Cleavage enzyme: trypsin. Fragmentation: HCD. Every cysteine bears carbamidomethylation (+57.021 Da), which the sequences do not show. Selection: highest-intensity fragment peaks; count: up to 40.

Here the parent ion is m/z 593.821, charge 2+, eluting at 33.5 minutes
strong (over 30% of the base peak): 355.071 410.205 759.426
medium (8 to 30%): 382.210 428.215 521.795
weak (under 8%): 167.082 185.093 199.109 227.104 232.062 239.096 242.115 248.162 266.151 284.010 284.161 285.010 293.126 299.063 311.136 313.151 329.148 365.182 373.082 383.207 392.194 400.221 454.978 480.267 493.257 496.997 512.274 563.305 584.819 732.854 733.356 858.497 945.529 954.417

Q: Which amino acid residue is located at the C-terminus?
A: Lysine, symbol K.

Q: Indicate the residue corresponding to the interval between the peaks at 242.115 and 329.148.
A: It works out to 87.033, which fits serine (S) (residue mass 87.032).

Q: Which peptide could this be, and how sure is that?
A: SGPSVPVSVQ[Deamidated]TK
Match confidence: very high, 99%
Other possibilities: nothing close

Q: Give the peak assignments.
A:
759.426  y7
410.205  b5-H2O
521.795  y10++
428.215  b5
311.136  b4-H2O
400.221  a5
858.497  y8
584.819  precursor-H2O++
945.529  y9
266.151  internal PSV-H2O
284.161  internal PSV
329.148  b4
563.305  y5
242.115  b3
248.162  y2
167.082  internal PS-H2O
185.093  internal PS
512.274  internal PVSVQ[Deamidated]

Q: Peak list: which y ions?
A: y2, y5, y7, y8, y9 and y10.

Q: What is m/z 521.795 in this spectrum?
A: m/z 521.795 is due to y10++, that is, the last 10 residues (PSVPVSVQTK), charge 2+.

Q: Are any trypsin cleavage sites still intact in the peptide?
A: No, none.

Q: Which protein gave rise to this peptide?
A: WW domain-binding protein 11 (WBP11, Q9Y2W2), residues 615 to 626.